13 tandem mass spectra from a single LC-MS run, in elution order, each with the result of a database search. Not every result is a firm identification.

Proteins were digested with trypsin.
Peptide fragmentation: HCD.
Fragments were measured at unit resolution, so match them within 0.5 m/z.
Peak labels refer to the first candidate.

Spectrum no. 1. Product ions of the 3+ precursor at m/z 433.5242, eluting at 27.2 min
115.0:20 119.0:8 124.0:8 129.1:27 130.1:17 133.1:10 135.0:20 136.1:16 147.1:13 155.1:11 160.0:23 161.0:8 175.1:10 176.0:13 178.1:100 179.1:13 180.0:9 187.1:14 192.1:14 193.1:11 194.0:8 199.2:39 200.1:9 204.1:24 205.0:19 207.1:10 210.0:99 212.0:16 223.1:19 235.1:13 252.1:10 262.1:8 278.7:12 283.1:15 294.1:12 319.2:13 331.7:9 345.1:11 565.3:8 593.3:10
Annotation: none
Likeliest peptide: unknown

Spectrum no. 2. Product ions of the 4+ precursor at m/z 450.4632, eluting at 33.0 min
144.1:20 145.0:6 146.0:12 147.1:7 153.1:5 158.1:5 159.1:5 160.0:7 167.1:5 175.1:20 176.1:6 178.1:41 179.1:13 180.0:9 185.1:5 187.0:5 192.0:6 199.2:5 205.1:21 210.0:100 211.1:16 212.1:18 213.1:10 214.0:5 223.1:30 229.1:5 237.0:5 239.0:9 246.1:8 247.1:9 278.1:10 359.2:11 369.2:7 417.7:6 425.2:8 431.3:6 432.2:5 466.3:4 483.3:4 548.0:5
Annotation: y2 +VK = 246.1, b1 +[+43.0058]-M = 175.1, y2-NH3 = 229.1
Likeliest peptide: [+43.0058]-MKEERDSYNDELVK (unlikely); alternatively DISSMGSRSSSSGSLNAR (unlikely)

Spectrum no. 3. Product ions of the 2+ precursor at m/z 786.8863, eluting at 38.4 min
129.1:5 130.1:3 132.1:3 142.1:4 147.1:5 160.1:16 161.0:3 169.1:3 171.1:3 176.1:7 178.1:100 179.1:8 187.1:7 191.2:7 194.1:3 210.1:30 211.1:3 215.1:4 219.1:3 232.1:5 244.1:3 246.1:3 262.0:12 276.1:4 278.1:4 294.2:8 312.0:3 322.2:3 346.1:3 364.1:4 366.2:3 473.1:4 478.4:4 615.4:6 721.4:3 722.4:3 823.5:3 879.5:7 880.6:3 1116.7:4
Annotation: y1 +K = 147.1, y2 +F = 294.2, y4 +AL = 478.4, y5 +H = 615.4, y9 = 1116.7, b2 +LT = 215.1, y1-H2O = 129.1, y2-H2O = 276.1, b3-NH3 = 312.0, a2 = 187.1
Likeliest peptide: LTNQDEQEHALFK (probable)
Elemental formula: C68H105N19O24

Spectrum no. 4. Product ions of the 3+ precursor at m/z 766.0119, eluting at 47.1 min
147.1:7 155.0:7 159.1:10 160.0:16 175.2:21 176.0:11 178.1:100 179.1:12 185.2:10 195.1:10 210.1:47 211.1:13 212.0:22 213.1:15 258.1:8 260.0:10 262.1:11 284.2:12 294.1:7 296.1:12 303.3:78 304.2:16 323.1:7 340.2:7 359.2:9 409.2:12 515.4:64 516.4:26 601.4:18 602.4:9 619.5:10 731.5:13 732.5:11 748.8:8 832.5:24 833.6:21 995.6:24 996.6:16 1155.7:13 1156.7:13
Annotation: y1 +Q = 147.1, y3(2+) +NK = 195.1, y2-NH3 = 258.1, b2-H2O = 212.0, b3-H2O = 359.2, b5-H2O or y5-H2O = 601.4, b5 or y5 = 619.5
Likeliest peptide: QTFLEPQNSVSSEETDDNKQ (possible)

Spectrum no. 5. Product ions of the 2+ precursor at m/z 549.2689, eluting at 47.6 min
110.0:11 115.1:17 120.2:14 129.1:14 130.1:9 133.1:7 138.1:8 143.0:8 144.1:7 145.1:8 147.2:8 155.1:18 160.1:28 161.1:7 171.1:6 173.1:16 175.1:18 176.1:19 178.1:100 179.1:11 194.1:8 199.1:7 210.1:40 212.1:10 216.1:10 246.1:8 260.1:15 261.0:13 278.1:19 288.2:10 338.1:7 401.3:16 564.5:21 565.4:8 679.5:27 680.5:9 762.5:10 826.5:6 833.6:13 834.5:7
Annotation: y1 +R = 175.1, y2 +L = 288.2, y3 +L = 401.3, y4 +Y = 564.5, y5 +D = 679.5, y6 +M[+15.9949] = 826.5, a2 = 173.1, y4 iso1 = 565.4, y5 iso1 = 680.5
Likeliest peptide: EAAM[+15.9949]DYLLR (probable)
Elemental formula: C47H76N12O16S

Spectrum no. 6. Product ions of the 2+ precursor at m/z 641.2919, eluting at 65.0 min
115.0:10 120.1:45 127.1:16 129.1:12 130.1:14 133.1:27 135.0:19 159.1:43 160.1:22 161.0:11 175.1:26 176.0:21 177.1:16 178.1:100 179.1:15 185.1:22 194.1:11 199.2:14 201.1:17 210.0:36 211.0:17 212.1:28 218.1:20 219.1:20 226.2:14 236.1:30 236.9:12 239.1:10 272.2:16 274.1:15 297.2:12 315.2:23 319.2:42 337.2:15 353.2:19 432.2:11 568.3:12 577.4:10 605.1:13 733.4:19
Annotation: y2 +GT = 177.1, y3 +C[+57.0215] = 337.2, b3 +ENA = 315.2, b7 = 733.4, y2-H2O = 159.1, y3-H2O = 319.2, y4-H2O = 432.2, b2-H2O = 226.2, b3-H2O = 297.2, b6-H2O = 568.3
Likeliest peptide: ENAEAAFVIC[+57.0215]GT (probable)
Elemental formula: C54H84N14O20S

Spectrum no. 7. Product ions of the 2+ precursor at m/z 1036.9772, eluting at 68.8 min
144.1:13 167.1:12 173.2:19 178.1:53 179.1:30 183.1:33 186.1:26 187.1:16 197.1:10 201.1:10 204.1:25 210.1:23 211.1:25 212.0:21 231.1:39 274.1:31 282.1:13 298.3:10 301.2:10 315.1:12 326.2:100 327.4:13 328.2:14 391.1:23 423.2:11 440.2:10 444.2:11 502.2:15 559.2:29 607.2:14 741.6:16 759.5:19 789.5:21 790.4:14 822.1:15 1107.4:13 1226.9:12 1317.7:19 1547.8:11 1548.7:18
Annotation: y2 +PD = 231.1, y14 = 1547.8, b2 +SI = 201.1, b3 +P = 298.3, y3-H2O = 328.2, b2-H2O = 183.1, b8-H2O = 789.5, a2 = 173.2, b8-H2O iso1 = 790.4
Likeliest peptide: SIPLDPIAGYKEPAC[+57.0215]DDPD (probable)
Elemental formula: C90H137N21O33S

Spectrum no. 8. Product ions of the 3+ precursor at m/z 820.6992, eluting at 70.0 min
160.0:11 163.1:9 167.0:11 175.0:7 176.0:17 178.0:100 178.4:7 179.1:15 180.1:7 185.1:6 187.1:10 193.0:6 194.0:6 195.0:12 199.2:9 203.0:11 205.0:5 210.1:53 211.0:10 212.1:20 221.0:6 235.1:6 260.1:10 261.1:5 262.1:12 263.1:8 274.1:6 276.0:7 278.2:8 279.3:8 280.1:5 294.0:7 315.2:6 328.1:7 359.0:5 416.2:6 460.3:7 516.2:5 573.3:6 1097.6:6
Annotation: none
Likeliest peptide: no peptide assigned

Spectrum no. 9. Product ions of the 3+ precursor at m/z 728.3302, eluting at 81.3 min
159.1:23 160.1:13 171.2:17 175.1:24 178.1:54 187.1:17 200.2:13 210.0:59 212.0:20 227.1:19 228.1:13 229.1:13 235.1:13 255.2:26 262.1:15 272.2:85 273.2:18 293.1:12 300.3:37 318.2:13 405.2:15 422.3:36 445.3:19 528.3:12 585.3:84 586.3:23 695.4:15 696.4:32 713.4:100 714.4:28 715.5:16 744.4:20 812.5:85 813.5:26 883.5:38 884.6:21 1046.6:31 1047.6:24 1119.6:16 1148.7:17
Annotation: y1 +R = 175.1, y3 +SC[+57.0215] = 422.3, y4 +Y = 585.3, y5 +Q = 713.4, y6 +V = 812.5, y7 +A = 883.5, y8 +Y = 1046.6, b2 +WI = 300.3, b4 +ID = 528.3, b6 +TD = 744.4, y2-NH3 = 318.2, y3-NH3 = 405.2, y5-H2O = 695.4, b9-H2O = 1119.6, a2 = 272.2, immonium W = 159.1, y4 iso1 = 586.3, y5 iso1 = 714.4, y6 iso1 = 813.5, y7 iso1 = 884.6, y8 iso1 = 1047.6
Likeliest peptide: WIIDTDYETYAVQYSC[+57.0215]R (confident)
Elemental formula: C98H139N23O32S

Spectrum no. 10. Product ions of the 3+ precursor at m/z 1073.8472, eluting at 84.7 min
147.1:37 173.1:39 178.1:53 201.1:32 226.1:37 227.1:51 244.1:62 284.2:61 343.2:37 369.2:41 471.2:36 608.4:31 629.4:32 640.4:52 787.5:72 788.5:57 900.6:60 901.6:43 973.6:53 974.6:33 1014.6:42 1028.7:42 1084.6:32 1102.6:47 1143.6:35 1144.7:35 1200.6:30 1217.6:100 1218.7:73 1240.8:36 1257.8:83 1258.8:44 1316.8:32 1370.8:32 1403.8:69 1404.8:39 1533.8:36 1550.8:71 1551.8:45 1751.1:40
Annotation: y1 +K = 147.1, y6 = 608.4, y9 +NGH[+57.0215] = 973.6, y10 +E = 1102.6, y11 +D = 1217.6, y12 +V = 1316.8, y13 +S = 1403.8, y14 +F = 1550.8, b2 +KD = 244.1, b6 = 640.4, b7 +F = 787.5, b8 +L = 900.6, b9 +Q = 1028.7, b10 +D = 1143.6, b11 +N = 1257.8, b11(2+) = 629.4, b12 +I = 1370.8, b8 iso1 = 901.6, y9 iso1 = 974.6, y11 iso1 = 1218.7, b11 iso1 = 1258.8, y13 iso1 = 1404.8, y14 iso1 = 1551.8
Likeliest peptide: KDPEGLFLQDNIVAEFSVDENGH[+57.0215]MSATAK (likely)

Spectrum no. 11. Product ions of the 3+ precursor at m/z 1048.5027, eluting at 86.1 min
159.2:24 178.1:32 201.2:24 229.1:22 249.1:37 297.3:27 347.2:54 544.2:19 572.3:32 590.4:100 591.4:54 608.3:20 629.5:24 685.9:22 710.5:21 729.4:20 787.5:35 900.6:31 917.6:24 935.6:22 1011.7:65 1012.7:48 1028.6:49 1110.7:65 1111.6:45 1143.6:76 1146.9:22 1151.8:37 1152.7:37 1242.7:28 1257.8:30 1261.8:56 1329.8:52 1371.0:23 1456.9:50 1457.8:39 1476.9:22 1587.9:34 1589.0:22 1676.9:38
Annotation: y5 = 590.4, y8 +TED = 935.6, y10 +TD = 1151.8, y13 +GTF = 1456.9, y8-H2O = 917.6, b20-H2O(2+) = 1146.9, immonium W = 159.2
Likeliest peptide: VRLLN[+0.9840]NWDVC[+57.0215]ADMVGTFTDTEDPAKFK (possible); alternatively VRLLNN[+0.9840]WDVC[+57.0215]ADMVGTFTDTEDPAKFK (unlikely); alternatively VRLLNNWDVC[+57.0215]ADMVGTFTDTEDPAKFK as its M+1 isotope (unlikely)

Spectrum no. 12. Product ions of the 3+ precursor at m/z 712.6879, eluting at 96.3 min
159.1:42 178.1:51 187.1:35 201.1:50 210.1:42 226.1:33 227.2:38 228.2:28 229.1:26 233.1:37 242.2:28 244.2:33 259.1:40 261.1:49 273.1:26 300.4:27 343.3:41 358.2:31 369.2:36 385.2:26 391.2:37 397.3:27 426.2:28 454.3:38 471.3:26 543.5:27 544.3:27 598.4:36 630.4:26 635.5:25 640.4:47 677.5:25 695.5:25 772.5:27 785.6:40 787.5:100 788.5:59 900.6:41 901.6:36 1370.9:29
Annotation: y2 +VD = 233.1, b2 +KD = 244.2, b6 = 640.4, b7 +F = 787.5, b8 +L = 900.6, b12 = 1370.9, b2-H2O = 226.1, b7-H2O(2+) = 385.2, b7 iso1 = 788.5
Likeliest peptide: KDPEGLFLQDNIVAEFSVD (probable)
Elemental formula: C96H146N22O33

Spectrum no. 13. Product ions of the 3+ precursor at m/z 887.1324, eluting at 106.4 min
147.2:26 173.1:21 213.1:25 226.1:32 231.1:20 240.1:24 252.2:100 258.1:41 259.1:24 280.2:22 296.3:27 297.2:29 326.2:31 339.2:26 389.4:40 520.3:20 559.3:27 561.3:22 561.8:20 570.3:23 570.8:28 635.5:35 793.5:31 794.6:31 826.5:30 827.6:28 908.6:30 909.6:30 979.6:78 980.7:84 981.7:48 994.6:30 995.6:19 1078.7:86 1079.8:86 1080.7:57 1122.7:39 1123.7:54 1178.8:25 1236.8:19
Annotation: y1 +K = 147.2, y3 +LE = 389.4, y5 +GL = 559.3, y7 +FS = 793.5, y8 +D = 908.6, y9 +A = 979.6, y10 +V = 1078.7, b9(2+) = 570.3, b2-H2O = 296.3, b2-NH3 = 297.2, b5-NH3 = 635.5, b8-NH3 = 994.6, b8-NH3 iso1 = 995.6
Likeliest peptide: [+57.0215]-QKPQITEEQLETVVADFSGLLEK (unlikely); alternatively QK[+57.0215]PQITEEQLETVVADFSGLLEK (unlikely)